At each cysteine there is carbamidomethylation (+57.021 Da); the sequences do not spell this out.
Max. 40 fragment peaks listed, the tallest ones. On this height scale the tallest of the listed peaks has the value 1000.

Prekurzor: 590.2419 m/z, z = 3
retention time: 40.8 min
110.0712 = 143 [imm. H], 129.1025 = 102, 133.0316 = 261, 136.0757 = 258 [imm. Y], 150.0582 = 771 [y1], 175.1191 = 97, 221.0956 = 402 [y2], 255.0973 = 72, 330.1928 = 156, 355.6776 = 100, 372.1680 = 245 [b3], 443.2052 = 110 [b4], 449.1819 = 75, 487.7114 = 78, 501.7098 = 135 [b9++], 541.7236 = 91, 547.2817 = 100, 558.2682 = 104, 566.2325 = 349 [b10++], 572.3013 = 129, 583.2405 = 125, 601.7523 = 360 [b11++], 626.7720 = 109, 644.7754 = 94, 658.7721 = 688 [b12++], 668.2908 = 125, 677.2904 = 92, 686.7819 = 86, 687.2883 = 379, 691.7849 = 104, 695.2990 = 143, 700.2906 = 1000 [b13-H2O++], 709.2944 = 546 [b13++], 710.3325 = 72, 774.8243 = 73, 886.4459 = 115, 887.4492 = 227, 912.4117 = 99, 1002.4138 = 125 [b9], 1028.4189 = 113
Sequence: AYHAM[Oxidation]SSTHEANTMAM
Confidence: 0.98
Theoretical neutral mass: 1767.7015 Da; Backbone bonds with an ion: 9 of 15; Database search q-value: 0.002; From protein: ESAT-6-like protein EsxH (esxH, P9WNK3); Protein positions: 68-83; Protein's organism: Mycobacterium tuberculosis; Precursor neutral mass: 1767.704 Da; Residues whose order the peaks leave open: A1-H3, M5-H9

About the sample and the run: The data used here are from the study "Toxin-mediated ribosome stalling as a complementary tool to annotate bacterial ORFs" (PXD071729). Sample origin: Mycobacterium tuberculosis H37Rv. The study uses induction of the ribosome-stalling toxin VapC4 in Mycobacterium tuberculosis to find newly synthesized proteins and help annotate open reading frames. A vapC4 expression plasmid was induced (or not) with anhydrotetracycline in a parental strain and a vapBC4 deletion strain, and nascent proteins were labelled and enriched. Enzymatic digestion was performed using trypsin. Mass spectrometer used: Orbitrap Eclipse.